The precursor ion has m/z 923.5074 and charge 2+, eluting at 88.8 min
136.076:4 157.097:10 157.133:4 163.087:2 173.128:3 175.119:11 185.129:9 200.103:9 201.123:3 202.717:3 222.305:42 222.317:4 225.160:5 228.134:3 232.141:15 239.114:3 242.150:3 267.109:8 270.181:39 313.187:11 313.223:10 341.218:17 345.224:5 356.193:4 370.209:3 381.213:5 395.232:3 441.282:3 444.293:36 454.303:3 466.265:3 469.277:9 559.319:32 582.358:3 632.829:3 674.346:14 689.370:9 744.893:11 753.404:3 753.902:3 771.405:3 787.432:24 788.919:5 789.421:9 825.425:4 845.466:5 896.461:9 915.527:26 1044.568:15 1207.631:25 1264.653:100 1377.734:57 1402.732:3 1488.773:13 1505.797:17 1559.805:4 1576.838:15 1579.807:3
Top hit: GVLAQLGYEKLDDVIGR
Match probability: 99%
Alternative assignments: none found
Share of listed intensity explained: 84%; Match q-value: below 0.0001; Species: Cajanus cajan
Ion assignments: 136.076 (imm Y); 157.097 (b2); 157.133 (int. LA-CO); 175.119 (y1); 185.129 (int. LA); 200.103 (int. AQ); 232.141 (y2); 242.150 (int. QL); 270.181 (b3); 313.187 (int. LAQ); 313.223 (a4); 341.218 (b4); 345.224 (y3); 370.209 (int. AQLG); 441.282 (a5); 444.293 (y4); 469.277 (b5); 559.319 (y5); 582.358 (b6); 632.829 (y11++); 674.346 (y6); 689.370 (y12++); 744.893 (y13-NH3++); 753.404 (y13++); 753.902 (y13++ isotope); 787.432 (y7); 788.919 (y14++); 789.421 (y14++ isotope); 845.466 (y15++); 915.527 (y8); 1044.568 (y9); 1207.631 (y10); 1264.653 (y11); 1377.734 (y12); 1402.732 (b13); 1488.773 (y13-NH3); 1505.797 (y13); 1559.805 (y14-NH3); 1576.838 (y14)

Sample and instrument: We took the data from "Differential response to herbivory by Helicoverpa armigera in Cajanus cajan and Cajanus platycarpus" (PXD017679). The sample under study is from Cajanus cajan. The sample: material: leaf. Digest: trypsin. MS/MS acquired on Q Exactive HF.